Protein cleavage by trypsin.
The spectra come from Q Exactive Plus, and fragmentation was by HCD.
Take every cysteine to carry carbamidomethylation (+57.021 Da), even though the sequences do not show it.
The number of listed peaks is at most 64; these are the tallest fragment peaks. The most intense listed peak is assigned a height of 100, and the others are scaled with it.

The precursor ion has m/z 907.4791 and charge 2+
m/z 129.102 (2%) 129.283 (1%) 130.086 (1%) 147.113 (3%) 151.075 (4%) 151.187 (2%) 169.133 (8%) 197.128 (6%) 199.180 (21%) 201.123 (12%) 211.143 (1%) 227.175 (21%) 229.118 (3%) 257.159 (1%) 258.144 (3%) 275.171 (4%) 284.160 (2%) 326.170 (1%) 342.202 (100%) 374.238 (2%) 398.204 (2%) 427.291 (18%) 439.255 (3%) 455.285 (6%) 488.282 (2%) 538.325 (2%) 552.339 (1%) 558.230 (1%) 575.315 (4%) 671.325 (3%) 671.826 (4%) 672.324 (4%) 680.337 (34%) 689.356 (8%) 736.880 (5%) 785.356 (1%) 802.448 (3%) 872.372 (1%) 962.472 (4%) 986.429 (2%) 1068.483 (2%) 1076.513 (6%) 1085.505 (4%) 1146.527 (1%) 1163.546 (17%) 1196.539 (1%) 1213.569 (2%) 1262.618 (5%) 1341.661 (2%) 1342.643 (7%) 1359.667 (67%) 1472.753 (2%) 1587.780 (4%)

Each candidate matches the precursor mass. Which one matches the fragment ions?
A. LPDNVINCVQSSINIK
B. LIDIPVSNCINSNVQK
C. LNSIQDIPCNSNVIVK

Answer: B (LIDIPVSNCINSNVQK). How many b and y ions does each candidate match? 4 for A, 20 for B and 2 for C.

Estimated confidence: 0.99
Assignments:
y1-H2O: 129.10
y1-NH3: 130.09
y1: 147.11
int(PV-CO): 169.13
int(PV): 197.13
a2: 199.18
int(ID-CO): 201.12
int(IP): 211.14
b2: 227.18
int(ID): 229.12
y2-H2O: 257.16
y2-NH3: 258.14
y2: 275.17
int(PVS): 284.16
int(DIP): 326.17
b3: 342.20
y3: 374.24
int(PVSN): 398.20
a4: 427.29
int(IDIP): 439.26
b4: 455.29
y4: 488.28
b5: 552.34
int(PVSNC): 558.23
y5: 575.32
y12-H2O^2: 671.33
y12-NH3^2: 671.83
y6-NH3: 672.32
y12^2: 680.34
y6: 689.36
y13^2: 736.88
y7: 802.45
y8: 962.47
y9: 1076.51
y10-NH3: 1146.53
y10: 1163.55
y11: 1262.62
y12-H2O: 1341.66
y12-NH3: 1342.64
y12: 1359.67
y13: 1472.75
y14: 1587.78